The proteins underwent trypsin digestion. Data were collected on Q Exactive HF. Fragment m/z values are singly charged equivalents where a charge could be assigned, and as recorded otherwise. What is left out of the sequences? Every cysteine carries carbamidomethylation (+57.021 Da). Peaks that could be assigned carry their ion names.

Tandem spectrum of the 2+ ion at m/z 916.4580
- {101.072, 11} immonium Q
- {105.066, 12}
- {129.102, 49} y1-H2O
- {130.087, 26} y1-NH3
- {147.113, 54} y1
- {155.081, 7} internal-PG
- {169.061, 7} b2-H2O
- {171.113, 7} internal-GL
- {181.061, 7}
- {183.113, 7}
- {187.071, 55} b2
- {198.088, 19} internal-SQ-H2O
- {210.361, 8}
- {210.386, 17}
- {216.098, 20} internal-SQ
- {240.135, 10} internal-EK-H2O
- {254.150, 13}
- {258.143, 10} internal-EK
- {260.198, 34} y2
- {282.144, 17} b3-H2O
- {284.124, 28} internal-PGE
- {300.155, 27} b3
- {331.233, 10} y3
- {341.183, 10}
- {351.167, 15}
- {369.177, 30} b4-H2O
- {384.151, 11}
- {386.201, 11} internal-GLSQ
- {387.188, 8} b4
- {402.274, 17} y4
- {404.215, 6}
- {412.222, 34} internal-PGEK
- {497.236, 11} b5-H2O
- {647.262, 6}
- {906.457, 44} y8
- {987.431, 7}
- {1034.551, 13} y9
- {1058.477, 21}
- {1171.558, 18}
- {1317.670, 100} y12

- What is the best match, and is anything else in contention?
  1. EGLSQPGEKPEYDAALK 0.99